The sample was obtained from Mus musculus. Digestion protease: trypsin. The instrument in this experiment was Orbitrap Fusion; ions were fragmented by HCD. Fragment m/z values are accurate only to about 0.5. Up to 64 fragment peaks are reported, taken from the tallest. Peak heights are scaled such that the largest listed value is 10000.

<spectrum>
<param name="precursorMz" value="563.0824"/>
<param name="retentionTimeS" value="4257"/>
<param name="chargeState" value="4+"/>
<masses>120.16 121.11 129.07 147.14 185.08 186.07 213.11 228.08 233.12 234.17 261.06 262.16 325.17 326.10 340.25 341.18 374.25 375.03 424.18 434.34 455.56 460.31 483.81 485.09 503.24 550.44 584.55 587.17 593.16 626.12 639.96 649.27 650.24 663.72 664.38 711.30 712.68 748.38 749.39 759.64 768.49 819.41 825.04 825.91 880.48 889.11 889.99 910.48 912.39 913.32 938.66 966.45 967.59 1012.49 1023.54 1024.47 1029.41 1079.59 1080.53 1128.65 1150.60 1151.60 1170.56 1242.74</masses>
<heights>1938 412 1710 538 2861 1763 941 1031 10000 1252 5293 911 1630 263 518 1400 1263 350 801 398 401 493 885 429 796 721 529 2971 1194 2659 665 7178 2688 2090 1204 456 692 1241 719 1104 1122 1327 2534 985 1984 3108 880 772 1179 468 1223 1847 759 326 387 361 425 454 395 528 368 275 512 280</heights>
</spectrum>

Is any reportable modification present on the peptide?
Negative.

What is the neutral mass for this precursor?
2248.300 Da, calculated as (m/z − 1.00728) × 4.

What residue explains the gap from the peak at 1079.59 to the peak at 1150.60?
The gap comes to 71.01. The residue that fits is alanine (A), residue mass 71.04.

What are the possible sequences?
LFLVQLQEKALFAVPKNYK - high, 99%

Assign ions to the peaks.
{"233.12": "a2", "649.27": "y5", "261.06": "b2", "889.11": "y15(2+)", "650.24": "y5+i", "626.12": "y16(3+)", "825.04": "y14(2+)", "663.72": "y17(3+)", "120.16": "immonium F", "966.45": "y8", "129.07": "y1-H2O", "325.17": "y5(2+)", "819.41": "y7", "374.25": "b3", "748.38": "y6", "938.66": "y16(2+)", "593.16": "y15(3+)", "768.49": "y13(2+)", "483.81": "y8(2+)", "424.18": "y3", "967.59": "y8+i", "749.39": "y6+i", "712.68": "y18(3+)", "639.96": "y11(2+)", "147.14": "y1", "1170.56": "b10", "1079.59": "y9", "1080.53": "y9+i", "1150.60": "y10", "1151.60": "y10+i"}

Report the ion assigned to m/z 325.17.
For m/z 325.17, the assignment is y5(2+): the last 5 residues (PKNYK), charge 2+.